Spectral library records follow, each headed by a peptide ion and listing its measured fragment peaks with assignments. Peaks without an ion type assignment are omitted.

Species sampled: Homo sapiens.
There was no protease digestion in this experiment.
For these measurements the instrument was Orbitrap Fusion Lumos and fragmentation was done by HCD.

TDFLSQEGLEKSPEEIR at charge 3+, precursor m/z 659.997
120.081 40 imm F
173.128 6 int(LS-CO)
189.087 22 a_2
201.123 25 int(LS)
216.097 9 int(SQ)
217.082 32 b_2
233.165 12 int(FL-CO)
243.133 8 int(LE)
261.159 6 int(FL)
288.203 15 y_2
364.150 20 b_3
494.259 7 y_8 2+
529.260 6 y_4-NH3
579.310 9 y_10 2+
643.341 22 y_5
698.854 6 y_12-H2O 2+
699.355 11 y_12-NH3 2+
707.861 9 y_12 2+
730.373 24 y_6
751.378 100 y_13 2+
807.920 43 y_14 2+
858.468 19 y_7
881.453 44 y_15 2+
881.956 54 y_15 2+ iso1
987.510 15 y_8
1157.619 16 y_10
1286.658 7 y_11
1287.661 8 y_11 iso1
P(correct): 99%

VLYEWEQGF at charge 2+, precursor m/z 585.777
120.081 100 imm F
136.076 22 imm Y
159.092 21 imm W
166.086 99 y_1
185.165 29 a_2
213.160 23 b_2
223.108 49 y_2
240.098 6 int(EQ-H2O)
258.108 6 int(EQ)
293.113 11 int(YE)
298.118 6 int(EW-H2O)
316.130 15 int(EW)
333.155 13 y_3-H2O
334.140 6 y_3-NH3
351.166 11 y_3
376.224 10 b_3
406.196 5 int(LYE)
427.162 8 int(EWE-H2O)
444.189 12 int(WEQ)
445.174 6 int(EWE)
463.184 7 y_4-NH3
479.193 7 int(YEW)
505.267 10 b_4
608.234 5 int(YEWE)
663.347 5 a_5
691.350 5 b_5
820.392 7 b_6
P(correct): 99%

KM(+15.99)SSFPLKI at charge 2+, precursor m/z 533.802
120.081 48 imm F
132.102 12 y_1
242.186 11 y_2-H2O
243.170 10 y_2-NH3
260.197 59 y_2
339.238 16 int(PLK)
470.334 15 y_4
501.803 36 precursor-CH4SO 2+
524.797 8 precursor-H2O 2+
525.289 13 precursor-NH3 2+
579.258 7 b_5-H2O
597.270 56 b_5
743.409 49 b_7-CH4SO
779.411 18 a_7
789.397 17 b_7-H2O
790.387 8 b_7-NH3
791.466 14 y_7
807.407 100 b_7
874.503 13 y_8-CH4SO
938.501 21 y_8
P(correct): 99%

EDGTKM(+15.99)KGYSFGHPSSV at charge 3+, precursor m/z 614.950
110.071 17 imm H
136.076 27 imm Y
157.097 12 int(PS-CO)
185.092 25 int(PS)
187.108 23 y_2-H2O
205.118 30 y_2
217.082 12 a_2
227.066 15 b_2-H2O
245.077 13 b_2
254.113 14 int(PSS-H2O)
272.124 14 int(PSS)
292.151 11 y_3
371.192 12 y_4-H2O
389.203 100 y_4
402.199 18 int(DGTK)
429.187 19 int(SFGH)
490.729 18 y_9 2+
583.283 19 y_6
593.617 19 precursor-CH4SO 3+
608.946 56 precursor-H2O 3+
609.279 70 precursor-NH3 3+
718.817 55 b_13-H2O 2+
727.822 48 b_13 2+
730.351 19 y_7
767.887 13 y_15-CH4SO 2+
788.366 11 b_7-H2O
799.400 14 b_8-CH4SO
799.886 21 y_15 2+
817.384 49 y_8
980.445 11 y_9
1037.466 17 y_10
P(correct): 99%

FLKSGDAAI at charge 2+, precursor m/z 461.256
120.081 45 imm F
132.102 100 y_1
203.139 24 y_2
233.165 39 a_2
260.088 6 int(SGD)
261.160 9 b_2
315.130 4 int(GDAA)
324.671 4 b_6 2+
331.125 14 int(SGDA)
360.190 8 b_7 2+
388.183 10 int(KSGD)
630.326 4 b_6-H2O
643.340 12 y_7-H2O
648.336 20 b_6
661.351 39 y_7
691.377 5 a_7
701.362 7 b_7-H2O
719.372 58 b_7
762.416 6 a_8
772.398 7 b_8-H2O
774.435 11 y_8
790.410 42 b_8
P(correct): 99%